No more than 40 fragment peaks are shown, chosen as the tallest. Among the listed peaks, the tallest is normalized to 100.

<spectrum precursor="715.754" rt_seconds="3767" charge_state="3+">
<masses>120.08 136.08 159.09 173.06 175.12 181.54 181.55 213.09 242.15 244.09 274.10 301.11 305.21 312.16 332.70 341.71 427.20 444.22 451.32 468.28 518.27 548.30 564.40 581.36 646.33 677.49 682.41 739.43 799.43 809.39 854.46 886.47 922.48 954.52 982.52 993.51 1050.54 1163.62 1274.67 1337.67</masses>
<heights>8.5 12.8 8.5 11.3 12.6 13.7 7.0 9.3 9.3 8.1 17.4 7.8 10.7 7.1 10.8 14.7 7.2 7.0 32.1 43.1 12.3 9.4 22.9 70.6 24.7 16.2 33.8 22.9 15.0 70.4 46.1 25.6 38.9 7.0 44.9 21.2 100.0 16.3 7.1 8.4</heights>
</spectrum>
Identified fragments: 136.08 = imm. Y; 305.21 = tag ion; 312.16 = internal-PDV; 451.32 = y1; 468.28 = b1; 564.40 = y2; 677.49 = y3; 799.43 = b4; 886.47 = b5; 1337.67 = b10-H2O
Assignment: [TMTpro]-YM[Oxidation]LASPDVASILLK[TMTpro] (0.85)
Molecular formula: C86[13C]14H167N17[15N]4O27S
Theoretical neutral mass: 2144.2412 Da
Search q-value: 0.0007
Precursor neutral mass: 2144.240 Da
Residues the ladder does not order: M2-A4, P6-I11

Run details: This one is from Mus musculus. Sample details: material: cerebellum; tmt mix: wild type and Fmr1 knockout. Proteolysis: trypsin. The fragmentation method was HCD, and the measurements were made on Orbitrap Eclipse.